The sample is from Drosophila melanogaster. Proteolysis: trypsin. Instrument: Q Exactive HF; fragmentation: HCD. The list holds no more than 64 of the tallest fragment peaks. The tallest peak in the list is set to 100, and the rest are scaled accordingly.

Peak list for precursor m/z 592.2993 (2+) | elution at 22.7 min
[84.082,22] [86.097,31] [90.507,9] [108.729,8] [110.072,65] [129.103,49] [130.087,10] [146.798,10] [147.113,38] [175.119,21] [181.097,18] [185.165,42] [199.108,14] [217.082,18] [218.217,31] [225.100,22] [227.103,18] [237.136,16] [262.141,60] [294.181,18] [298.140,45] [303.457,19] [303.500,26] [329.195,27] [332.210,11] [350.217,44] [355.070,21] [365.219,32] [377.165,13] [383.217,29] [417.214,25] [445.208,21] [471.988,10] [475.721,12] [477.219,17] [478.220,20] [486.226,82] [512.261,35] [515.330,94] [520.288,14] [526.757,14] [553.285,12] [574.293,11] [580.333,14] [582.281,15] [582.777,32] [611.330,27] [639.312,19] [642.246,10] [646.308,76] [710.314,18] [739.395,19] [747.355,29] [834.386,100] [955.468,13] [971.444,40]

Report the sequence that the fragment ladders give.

The neutral mass is 1182.584 Da for the 2+ precursor at m/z 592.2993.

Stepping through the y ions from the C-terminus, beginning from water plus a proton (19.018):
y1 147.113: +128.095 = K
y2 262.141: +115.028 = D
y3 377.165: +115.024 = D
y4 478.220: +101.055 = T
y6 646.308: +168.088 = possibly A + P (order not shown)
y7 747.355: +101.047 = T
y8 834.386: +87.031 = S
y9 971.444: +137.058 = H
Whole peptide (MH+) minus the last y ion: 212.15 = possibly L/I + V (order not shown)

Together the steps give <gap 212.15>HST<gap 168.088>TDDK, with each open stretch written as its mass.

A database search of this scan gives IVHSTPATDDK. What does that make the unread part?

IV accounts for the 212.15 gap (calc. 212.152).
PA accounts for the 168.088 gap (calc. 168.090).
Peptide mass: 1182.588 Da (calculated).

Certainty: confident
Annotation:
m/z 147.113: y1
m/z 262.141: y2
m/z 377.165: y3
m/z 478.220: y4
m/z 646.308: y6
m/z 747.355: y7
m/z 834.386: y8
m/z 971.444: y9
m/z 486.226: y9++
m/z 350.217: b3
m/z 129.103: y1-H2O
m/z 130.087: y1-NH3
m/z 477.219: y9-H2O++
m/z 526.757: y10-H2O++
m/z 332.210: b3-H2O
m/z 520.288: b5-H2O
m/z 185.165: a2
m/z 181.097: int TP-H2O
m/z 199.108: int TP
m/z 217.082: int TD
m/z 225.100: int HS
m/z 237.136: int VH
m/z 84.082: Imm-K-NH3
m/z 86.097: Imm-L/I
m/z 110.072: Imm-H